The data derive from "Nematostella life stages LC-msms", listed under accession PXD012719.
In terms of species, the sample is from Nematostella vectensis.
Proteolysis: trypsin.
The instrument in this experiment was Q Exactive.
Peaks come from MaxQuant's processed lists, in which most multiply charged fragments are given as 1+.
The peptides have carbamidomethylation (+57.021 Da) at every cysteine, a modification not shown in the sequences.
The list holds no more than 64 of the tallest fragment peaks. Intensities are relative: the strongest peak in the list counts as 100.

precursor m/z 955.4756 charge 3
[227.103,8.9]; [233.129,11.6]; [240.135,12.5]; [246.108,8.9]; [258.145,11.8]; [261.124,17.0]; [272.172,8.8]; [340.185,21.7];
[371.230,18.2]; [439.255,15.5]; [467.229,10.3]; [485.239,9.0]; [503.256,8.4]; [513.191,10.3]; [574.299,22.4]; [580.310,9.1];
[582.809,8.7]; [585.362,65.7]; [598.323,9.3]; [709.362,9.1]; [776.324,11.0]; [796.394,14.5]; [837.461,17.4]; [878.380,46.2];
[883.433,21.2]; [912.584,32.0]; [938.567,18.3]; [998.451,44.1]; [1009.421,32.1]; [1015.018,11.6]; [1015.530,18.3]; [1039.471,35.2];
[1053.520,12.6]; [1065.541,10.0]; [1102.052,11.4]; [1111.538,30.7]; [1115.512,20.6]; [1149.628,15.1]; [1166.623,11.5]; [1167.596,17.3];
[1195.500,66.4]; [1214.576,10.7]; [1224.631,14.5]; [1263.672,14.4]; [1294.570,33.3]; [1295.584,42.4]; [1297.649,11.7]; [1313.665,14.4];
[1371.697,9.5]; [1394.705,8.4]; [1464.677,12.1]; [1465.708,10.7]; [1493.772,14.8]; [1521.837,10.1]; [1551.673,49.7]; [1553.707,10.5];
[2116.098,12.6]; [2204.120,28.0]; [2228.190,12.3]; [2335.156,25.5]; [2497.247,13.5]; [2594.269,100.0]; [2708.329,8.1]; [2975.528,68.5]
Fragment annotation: y(2) +PR at 272.172 | y(7) at 837.461 | y(10) +LSE at 1166.623 | y(13) +ELI at 1521.837 | y(18) at 2116.098 | y(19)^2 +S at 1102.052 | y(20)^2 +M at 1167.596 | y(21) +Y at 2497.247 | y(22) +P at 2594.269 | y(22)^2 at 1297.649 | y(23) +N at 2708.329
Best candidate: (carb)-INPYMSSPCHIELILSEHETVVPR, 80%
Observed mass: 2863.405 Da